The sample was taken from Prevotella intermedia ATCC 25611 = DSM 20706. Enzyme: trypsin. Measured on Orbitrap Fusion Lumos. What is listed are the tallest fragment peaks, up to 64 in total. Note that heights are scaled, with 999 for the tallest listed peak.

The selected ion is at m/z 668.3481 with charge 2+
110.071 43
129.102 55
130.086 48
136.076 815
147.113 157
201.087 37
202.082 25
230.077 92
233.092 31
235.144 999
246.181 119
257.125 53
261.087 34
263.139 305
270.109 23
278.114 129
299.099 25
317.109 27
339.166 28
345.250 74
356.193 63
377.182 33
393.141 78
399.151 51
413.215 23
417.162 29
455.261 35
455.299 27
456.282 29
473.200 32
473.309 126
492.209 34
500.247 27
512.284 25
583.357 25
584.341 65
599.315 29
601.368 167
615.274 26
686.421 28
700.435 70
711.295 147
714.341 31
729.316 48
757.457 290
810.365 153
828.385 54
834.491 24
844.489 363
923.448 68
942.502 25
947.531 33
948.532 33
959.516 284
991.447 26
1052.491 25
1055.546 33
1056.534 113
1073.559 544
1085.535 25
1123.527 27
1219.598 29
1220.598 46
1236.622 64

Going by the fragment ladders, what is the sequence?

Since the precursor at m/z 668.3481 has charge 2+, its neutral mass is 1334.682 Da.

y series, C-terminal residue first, counted from water plus a proton (19.018):
y1 147.113: +128.095 = K
y2 246.181: +99.068 = V
y3 345.250: +99.069 = V
y4 473.309: +128.059 = Q
y5 601.368: +128.059 = Q
y6 700.435: +99.067 = V
y7 757.457: +57.022 = G
y8 844.489: +87.032 = S
y9 959.516: +115.027 = D
y10 1073.559: +114.043 = N
y11 1236.622: +163.063 = Y
Difference between MH+ and the last y ion: 99.07 = V

b ladder, read from the N-terminal end, beginning with a proton (1.007):
b2 263.139: +262.132 = a gap (could be V + Y, in either order)
b3 377.182: +114.043 = N
b4 492.209: +115.027 = D
b 991.447: +499.238 = a gap that this step does not resolve
Subtract the last b ion from the whole peptide (MH+, less water): 326.23 = a gap that this step does not resolve

The sequence assigned to this spectrum is VYNDSGVQQVVK, and its computed mass is 1334.683 Da.

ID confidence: very strong
What each peak is:
* 129.102 = y1-H2O
* 130.086 = y1-NH3
* 136.076 = imm Y
* 147.113 = y1
* 202.082 = int ND-CO
* 230.077 = int ND
* 235.144 = a2
* 246.181 = y2
* 257.125 = int QQ
* 263.139 = b2
* 278.114 = int YN
* 299.099 = int NDS-H2O
* 317.109 = int NDS
* 345.250 = y3
* 356.193 = int VQQ
* 377.182 = b3
* 393.141 = int YND
* 413.215 = int GVQQ
* 455.261 = int VQQV
* 455.299 = y4-H2O
* 456.282 = y4-NH3
* 473.309 = y4
* 492.209 = b4
* 584.341 = y5-NH3
* 601.368 = y5
* 700.435 = y6
* 757.457 = y7
* 844.489 = y8
* 959.516 = y9
* 991.447 = b9
* 1055.546 = y10-H2O
* 1056.534 = y10-NH3
* 1073.559 = y10
* 1219.598 = y11-NH3
* 1236.622 = y11